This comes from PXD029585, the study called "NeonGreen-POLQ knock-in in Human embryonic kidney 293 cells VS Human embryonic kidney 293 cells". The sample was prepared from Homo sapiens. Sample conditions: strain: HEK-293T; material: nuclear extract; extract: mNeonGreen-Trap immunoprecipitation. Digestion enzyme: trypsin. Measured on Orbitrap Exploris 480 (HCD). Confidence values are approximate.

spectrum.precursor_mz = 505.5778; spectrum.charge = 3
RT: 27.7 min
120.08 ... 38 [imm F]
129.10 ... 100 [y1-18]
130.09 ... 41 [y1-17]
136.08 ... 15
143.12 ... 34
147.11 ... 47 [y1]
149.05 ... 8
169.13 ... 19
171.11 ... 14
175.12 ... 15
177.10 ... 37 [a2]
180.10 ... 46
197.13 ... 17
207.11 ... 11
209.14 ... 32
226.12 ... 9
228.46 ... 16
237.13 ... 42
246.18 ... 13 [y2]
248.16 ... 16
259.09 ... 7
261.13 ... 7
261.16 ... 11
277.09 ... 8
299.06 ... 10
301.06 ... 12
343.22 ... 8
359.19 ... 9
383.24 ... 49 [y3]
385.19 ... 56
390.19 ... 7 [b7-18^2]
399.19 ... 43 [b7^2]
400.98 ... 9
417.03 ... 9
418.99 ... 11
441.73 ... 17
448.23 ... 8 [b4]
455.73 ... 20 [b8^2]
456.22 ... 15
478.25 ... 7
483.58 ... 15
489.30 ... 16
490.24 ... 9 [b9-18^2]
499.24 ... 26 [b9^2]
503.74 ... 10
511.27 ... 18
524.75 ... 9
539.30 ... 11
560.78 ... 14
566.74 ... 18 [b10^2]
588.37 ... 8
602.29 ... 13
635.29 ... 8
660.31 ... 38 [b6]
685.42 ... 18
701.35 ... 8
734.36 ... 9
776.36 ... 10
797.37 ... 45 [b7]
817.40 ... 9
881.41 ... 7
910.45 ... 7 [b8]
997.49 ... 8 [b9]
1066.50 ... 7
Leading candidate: GFSRPDHLSC[+31.9898]HVK
Estimated confidence: strong
PTMs: dioxidation on C10
Molecular formula: C64H99N21O20S
Precursor error: +1.3 ppm
Share of listed intensity explained: 45%
Bonds covered: 8 of 12
Taxon: Homo sapiens
Measured neutral mass: 1513.712 Da